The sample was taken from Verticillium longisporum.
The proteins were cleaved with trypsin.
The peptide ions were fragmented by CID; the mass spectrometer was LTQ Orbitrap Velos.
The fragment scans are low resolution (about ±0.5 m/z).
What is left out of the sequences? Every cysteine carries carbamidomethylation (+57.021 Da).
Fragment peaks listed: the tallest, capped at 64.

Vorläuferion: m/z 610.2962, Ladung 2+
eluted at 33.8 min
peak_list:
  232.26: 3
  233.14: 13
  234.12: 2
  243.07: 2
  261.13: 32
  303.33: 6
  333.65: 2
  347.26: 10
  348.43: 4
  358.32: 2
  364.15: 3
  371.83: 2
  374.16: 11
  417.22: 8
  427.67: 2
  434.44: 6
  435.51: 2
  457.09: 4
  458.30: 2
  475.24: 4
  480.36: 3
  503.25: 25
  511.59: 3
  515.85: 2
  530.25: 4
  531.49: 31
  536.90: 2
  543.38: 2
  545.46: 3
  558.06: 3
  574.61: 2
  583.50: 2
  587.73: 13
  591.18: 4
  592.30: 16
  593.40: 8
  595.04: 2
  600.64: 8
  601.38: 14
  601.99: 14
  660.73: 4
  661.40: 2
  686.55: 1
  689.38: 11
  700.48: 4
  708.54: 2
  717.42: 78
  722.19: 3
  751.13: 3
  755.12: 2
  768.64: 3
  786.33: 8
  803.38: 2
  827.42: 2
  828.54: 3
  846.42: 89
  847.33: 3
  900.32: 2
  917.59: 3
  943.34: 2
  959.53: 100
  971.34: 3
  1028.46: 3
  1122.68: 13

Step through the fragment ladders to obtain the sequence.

The precursor ion at m/z 610.2962 carries charge 2+, so its neutral mass is 1218.578 Da.

With water plus a proton (19.018) as the starting point, the y ladder from the C-terminus reads:
y2 232.26: +213.24 = a mass that would fit G + R, or N + V
y3 303.33: +71.07 = A
y4 417.22: +113.89 = N
y5 531.49: +114.27 = N
y6 717.42: +185.93 = W
y7 846.42: +129.00 = E
y8 959.53: +113.11 = L/I
y9 1122.68: +163.15 = Y
Difference between MH+ and the last y ion: 96.91 = P

The b ions, taken from the N-terminus, build up from a proton (1.007):
b2 261.13: +260.12 = a mass that would fit E + M, or F + L/I, or L/I + M(+15.99), or P + Y
b3 374.16: +113.03 = L/I
b4 503.25: +129.09 = E
b5 689.38: +186.13 = W
b6 803.38: +114.00 = N
b7 917.59: +114.21 = N
Subtracting water and the last b ion from MH+: 283.98 = a mass that would fit F + H, or H + M(+15.99), or K/Q + R

Putting the steps together: PYLEWNNA[213.24]. This is not a full sequence. Any L could be I.

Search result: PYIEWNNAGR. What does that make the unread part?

213.24 Da is GR, whose residues add up to 213.123.
Calculated mass 1218.578 Da; observed 1218.578 Da.

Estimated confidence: 99%
Peak identities: y2 +GR at 232.26 | y3 +A at 303.33 | y4 +N at 417.22 | y5 +N at 531.49 | y6 +W at 717.42 | y7 +E at 846.42 | y8 +I at 959.53 | y8 2+ at 480.36 | y9 +Y at 1122.68 | b2 +PY at 261.13 | b3 +I at 374.16 | b4 +E at 503.25 | b5 +W at 689.38 | b6 +N at 803.38 | b7 +N at 917.59 | y7-H2O at 828.54 | b6-NH3 at 786.33 | b9-NH3 at 1028.46 | a2 at 233.14 | a4 at 475.24 | precursor-H2O 2+ at 601.38 | y7 13C at 847.33